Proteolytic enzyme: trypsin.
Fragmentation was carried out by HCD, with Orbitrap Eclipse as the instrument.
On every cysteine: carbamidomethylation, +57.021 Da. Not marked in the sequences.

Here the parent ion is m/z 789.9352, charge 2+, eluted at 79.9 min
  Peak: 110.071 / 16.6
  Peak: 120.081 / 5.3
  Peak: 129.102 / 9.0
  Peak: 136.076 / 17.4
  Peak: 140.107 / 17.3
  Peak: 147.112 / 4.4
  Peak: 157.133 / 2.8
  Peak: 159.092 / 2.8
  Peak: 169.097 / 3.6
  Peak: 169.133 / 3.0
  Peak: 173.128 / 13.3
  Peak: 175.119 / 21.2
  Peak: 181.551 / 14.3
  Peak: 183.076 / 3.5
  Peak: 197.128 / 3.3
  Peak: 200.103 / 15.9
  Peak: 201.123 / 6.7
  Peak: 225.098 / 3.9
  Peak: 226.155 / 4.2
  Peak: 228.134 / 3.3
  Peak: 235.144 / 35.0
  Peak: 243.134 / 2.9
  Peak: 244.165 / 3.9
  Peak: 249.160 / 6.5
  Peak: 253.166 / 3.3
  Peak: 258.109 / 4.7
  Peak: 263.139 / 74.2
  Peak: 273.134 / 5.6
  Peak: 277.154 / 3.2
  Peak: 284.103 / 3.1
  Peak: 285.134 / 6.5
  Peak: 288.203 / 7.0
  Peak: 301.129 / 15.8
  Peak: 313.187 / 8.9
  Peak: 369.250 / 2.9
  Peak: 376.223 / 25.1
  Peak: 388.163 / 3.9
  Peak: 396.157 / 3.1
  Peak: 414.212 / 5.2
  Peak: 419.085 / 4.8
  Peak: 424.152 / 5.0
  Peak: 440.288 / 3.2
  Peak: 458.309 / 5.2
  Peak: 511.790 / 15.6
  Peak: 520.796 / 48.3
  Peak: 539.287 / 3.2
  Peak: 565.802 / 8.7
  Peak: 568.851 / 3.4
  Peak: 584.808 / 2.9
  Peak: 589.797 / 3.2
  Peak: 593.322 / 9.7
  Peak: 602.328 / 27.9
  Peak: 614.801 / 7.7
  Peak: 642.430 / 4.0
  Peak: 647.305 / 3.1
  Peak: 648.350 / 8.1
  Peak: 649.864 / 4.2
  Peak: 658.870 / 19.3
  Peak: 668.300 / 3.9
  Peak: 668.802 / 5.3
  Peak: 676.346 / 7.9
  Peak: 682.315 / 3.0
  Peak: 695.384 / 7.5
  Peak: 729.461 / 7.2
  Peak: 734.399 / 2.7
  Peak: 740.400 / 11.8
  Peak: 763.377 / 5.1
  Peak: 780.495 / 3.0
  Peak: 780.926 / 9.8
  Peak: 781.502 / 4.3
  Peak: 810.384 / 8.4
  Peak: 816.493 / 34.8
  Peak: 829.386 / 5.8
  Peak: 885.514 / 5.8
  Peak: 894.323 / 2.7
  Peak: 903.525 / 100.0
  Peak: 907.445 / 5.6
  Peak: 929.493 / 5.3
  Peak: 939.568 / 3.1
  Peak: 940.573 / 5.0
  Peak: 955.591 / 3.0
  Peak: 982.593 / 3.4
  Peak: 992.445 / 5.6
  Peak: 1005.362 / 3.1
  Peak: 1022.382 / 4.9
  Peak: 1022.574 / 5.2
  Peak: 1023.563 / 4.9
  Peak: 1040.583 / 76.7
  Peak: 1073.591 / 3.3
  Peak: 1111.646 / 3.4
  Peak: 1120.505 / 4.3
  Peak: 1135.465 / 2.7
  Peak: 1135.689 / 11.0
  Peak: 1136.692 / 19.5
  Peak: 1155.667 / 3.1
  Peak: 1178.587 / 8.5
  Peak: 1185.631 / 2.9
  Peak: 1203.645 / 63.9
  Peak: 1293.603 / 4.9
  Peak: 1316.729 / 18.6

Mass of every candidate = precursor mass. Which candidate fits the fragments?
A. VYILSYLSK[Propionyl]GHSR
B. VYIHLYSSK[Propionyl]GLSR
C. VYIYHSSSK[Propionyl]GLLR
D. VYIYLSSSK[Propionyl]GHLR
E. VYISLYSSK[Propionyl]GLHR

C

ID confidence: high
Ions assigned: [(175.119, "y1"), (288.203, "y2"), (458.309, "y4"), (642.430, "y5"), (729.461, "y6"), (816.493, "y7"), (903.525, "y8"), (1040.583, "y9"), (520.796, "y9++"), (1203.645, "y10"), (602.328, "y10++"), (1316.729, "y11"), (658.870, "y11++"), (740.400, "y12++"), (263.139, "b2"), (376.223, "b3"), (539.287, "b4"), (676.346, "b5"), (763.377, "b6"), (1178.587, "b10"), (589.797, "b10++"), (885.514, "y8-H2O"), (1022.574, "y9-H2O"), (1023.563, "y9-NH3"), (511.790, "y9-H2O++"), (1185.631, "y10-H2O"), (593.322, "y10-H2O++"), (649.864, "y11-H2O++"), (235.144, "a2"), (648.350, "a5"), (780.926, "prec-H2O++"), (225.098, "HS internal"), (249.160, "YI-CO internal"), (273.134, "YH-CO internal"), (277.154, "YI internal"), (301.129, "YH internal"), (388.163, "YHS internal"), (414.212, "IYH internal"), (110.071, "H immonium"), (136.076, "Y immonium")]